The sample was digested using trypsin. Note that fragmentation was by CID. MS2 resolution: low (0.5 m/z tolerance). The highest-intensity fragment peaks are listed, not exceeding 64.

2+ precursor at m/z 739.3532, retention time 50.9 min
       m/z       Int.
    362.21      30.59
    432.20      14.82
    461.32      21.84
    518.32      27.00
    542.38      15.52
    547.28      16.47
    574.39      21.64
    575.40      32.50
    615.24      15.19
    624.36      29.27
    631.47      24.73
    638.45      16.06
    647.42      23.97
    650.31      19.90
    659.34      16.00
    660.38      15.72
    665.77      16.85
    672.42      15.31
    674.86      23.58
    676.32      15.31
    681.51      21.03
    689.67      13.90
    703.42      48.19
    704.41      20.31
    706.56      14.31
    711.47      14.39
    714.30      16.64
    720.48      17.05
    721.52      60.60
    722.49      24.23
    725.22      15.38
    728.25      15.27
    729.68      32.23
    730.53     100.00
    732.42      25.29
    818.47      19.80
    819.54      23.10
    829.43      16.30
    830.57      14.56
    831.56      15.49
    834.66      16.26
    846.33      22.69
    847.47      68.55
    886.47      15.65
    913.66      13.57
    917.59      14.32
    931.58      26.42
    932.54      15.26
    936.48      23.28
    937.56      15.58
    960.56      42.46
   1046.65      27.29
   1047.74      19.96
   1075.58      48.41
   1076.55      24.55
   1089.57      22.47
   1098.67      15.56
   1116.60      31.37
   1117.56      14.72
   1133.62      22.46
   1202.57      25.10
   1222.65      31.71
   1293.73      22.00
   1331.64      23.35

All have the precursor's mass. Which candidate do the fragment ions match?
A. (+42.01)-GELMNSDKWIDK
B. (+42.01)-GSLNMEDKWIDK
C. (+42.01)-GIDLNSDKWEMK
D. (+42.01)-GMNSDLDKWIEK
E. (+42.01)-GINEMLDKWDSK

Option: D; peptide: (+42.01)-GMNSDLDKWIEK.

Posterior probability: 99%
Assignments:
- 575.40: y4
- 703.42: y5
- 818.47: y6
- 931.58: y7
- 1046.65: y8
- 1133.62: y9
- 624.36: y10++
- 432.20: b4
- 547.28: b5
- 1089.57: b9
- 1202.57: b10
- 1331.64: b11
- 1116.60: y9-NH3
- 886.47: b8-NH3
- 730.53: p-H2O++
- 704.41: y5 isotope
- 932.54: y7 isotope
- 1047.74: y8 isotope
- 1117.56: y9-NH3 isotope